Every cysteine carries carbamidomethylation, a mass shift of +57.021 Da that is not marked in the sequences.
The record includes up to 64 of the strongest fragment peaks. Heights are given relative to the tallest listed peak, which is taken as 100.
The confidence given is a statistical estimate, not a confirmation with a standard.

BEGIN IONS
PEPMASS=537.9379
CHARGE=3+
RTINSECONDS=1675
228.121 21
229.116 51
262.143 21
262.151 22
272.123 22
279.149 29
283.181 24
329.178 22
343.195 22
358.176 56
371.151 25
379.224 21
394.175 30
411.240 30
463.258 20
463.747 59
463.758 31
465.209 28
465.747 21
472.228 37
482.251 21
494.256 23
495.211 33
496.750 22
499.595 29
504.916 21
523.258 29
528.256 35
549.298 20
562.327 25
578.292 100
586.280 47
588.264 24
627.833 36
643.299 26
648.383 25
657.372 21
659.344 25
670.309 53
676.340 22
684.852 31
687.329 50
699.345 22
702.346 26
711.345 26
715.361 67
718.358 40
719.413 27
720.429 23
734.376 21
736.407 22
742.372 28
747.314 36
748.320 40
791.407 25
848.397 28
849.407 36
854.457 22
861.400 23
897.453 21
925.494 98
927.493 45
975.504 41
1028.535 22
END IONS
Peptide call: DKDLNTPLHLACSK
Certainty: firm
Calculated monoisotopic mass: 1610.8086 Da | Mass error: -10.4 ppm | Matched intensity: 30% | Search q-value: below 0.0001 | Source protein: Serine/threonine-protein phosphatase 6 regulatory ankyrin repeat subunit B (ANKRD44, Q8N8A2) | Protein positions: 903-916 | Neutral mass: 1610.792 Da | Residues whose order the peaks leave open: D1-K2, D3-N5, P7-L8, C12-K14
Fragment ions: y6^2 at 358.176, y3 at 394.175, y8^2 at 463.258, y4 at 465.209, y5 at 578.292, b5 at 586.280, b6-NH3 at 670.309, y12-NH3^2 at 676.340, y12^2 at 684.852, b6 at 687.329, y6 at 715.361, b8 at 897.453, y8 at 925.494

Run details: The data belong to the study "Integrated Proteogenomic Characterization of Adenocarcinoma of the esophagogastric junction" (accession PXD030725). Origin (species): Homo sapiens. Cleaved with trypsin. Acquired on autoflex.